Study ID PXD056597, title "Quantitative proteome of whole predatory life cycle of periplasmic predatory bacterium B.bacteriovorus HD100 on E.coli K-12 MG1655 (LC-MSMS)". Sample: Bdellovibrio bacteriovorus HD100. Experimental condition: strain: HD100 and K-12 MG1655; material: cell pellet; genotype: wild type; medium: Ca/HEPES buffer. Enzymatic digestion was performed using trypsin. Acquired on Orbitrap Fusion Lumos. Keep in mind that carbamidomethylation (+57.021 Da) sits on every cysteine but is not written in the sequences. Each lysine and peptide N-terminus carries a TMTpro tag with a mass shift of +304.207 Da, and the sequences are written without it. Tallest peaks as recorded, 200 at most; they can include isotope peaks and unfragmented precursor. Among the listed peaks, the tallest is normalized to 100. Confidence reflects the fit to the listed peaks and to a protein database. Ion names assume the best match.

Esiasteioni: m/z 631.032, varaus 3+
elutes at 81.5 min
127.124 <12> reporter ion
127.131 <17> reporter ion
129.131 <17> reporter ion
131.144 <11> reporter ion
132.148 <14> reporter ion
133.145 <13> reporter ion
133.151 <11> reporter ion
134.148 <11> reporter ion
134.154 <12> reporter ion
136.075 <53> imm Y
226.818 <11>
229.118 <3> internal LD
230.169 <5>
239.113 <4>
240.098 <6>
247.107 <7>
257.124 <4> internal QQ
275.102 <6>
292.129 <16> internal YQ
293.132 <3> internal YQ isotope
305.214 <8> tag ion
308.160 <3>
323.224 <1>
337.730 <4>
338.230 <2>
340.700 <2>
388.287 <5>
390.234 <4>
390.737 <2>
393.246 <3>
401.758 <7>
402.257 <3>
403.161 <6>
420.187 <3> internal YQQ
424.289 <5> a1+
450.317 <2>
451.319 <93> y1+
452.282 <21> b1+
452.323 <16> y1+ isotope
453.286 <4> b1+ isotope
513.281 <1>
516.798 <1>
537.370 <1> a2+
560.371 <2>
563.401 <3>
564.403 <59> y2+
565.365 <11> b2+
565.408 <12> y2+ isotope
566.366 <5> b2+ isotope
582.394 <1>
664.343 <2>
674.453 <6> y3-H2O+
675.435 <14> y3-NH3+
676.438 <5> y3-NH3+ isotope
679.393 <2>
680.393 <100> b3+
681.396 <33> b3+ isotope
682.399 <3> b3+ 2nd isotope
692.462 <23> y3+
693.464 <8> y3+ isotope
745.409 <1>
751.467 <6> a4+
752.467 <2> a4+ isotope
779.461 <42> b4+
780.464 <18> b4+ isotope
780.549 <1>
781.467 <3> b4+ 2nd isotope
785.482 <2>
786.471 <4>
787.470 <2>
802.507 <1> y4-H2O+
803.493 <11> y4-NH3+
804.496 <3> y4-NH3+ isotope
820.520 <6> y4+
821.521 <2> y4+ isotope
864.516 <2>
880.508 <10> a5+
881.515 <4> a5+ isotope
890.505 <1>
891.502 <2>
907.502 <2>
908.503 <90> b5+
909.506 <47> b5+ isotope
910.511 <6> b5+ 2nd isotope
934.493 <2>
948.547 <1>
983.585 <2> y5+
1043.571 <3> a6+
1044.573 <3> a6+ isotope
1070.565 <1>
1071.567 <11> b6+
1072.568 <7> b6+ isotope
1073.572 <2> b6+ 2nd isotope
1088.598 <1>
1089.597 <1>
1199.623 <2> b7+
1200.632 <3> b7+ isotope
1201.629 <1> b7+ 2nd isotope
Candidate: FLDVEYQQLK, secure
Calculated monoisotopic mass: 1890.0748 Da
Matched intensity: 89%
Observed mass: 1890.074 Da
Stretches of unproven order: none